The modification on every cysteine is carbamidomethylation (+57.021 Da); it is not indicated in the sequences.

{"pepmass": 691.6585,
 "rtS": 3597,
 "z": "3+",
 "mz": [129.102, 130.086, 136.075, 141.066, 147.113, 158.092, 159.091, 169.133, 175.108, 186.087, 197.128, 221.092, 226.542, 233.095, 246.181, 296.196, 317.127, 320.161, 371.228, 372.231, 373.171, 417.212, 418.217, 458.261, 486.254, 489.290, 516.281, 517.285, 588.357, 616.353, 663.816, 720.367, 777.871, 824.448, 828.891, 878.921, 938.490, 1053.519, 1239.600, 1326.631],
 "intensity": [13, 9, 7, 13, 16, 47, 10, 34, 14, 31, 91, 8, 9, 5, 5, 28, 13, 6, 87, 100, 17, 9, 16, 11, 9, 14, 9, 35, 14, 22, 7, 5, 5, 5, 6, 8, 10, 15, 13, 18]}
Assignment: NAMTTDLSWDNSAKEYVK (prob. 99%)
PTMs: none
Calculated mass: 2071.9521 Da
Cleavages seen: 11 of 17
Protein match: Glycogen synthase (glgA, H9UAQ9)
Annotation: 147.113 y1, 246.181 y2, 824.448 y7, 938.490 y8, 1053.519 y9, 1239.600 y10, 1326.631 y11, 663.816 y11++, 720.367 y12++, 777.871 y13++, 878.921 y15++, 186.087 b2, 317.127 b3, 129.102 y1-H2O, 130.086 y1-NH3, 158.092 a2, 136.075 imm(Y), 159.091 imm(W)

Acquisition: Sample organism: Fervidobacterium pennivorans DSM 9078. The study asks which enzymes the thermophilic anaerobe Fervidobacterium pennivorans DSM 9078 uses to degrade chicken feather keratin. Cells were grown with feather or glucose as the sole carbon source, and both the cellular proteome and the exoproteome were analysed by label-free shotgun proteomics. Sample conditions: strain: DSM 9078; genome: CP003260. Enzymatic digestion was performed using trypsin. The experiment used Orbitrap Exploris 480 as its mass spectrometer.